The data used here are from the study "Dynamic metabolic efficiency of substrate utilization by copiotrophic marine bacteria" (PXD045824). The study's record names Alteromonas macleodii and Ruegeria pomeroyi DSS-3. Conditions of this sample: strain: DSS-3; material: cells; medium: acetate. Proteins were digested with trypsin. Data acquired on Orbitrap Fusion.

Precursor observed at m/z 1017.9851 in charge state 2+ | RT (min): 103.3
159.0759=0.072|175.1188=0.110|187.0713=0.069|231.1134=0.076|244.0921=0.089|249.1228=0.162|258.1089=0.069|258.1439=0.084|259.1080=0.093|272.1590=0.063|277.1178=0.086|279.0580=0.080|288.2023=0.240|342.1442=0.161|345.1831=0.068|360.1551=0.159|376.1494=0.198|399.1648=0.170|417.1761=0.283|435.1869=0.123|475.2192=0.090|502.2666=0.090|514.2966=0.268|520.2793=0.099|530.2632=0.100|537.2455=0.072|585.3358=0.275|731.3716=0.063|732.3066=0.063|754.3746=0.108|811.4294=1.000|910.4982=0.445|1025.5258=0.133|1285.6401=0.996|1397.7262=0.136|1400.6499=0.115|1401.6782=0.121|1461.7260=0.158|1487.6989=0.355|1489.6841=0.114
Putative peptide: EFTGISDPYDVPEAPELR (confidence 99%)
Modifications: none | Formula: C91H135N21O32 | Monoisotopic mass: 2033.9582 Da | Error: -1.3 ppm | Share of listed intensity explained: 74% | Stretches of unproven order: E1-F2, T3-G4, S6-D7, P8-Y9, P12-E13, P15-E16
Peak assignments: 159.0759 is internal TG; 175.1188 is y1; 249.1228 is a2; 258.1439 is internal GIS; 259.1080 is b2-H2O; 272.1590 is internal TGI; 277.1178 is b2; 288.2023 is y2; 360.1551 is b3-H2O; 376.1494 is internal DPY; 417.1761 is b4-H2O; 435.1869 is b4; 475.2192 is internal PYDV; 514.2966 is y4; 530.2632 is b5-H2O; 585.3358 is y5; 811.4294 is y7; 910.4982 is y8; 1025.5258 is y9; 1285.6401 is y11; 1487.6989 is y13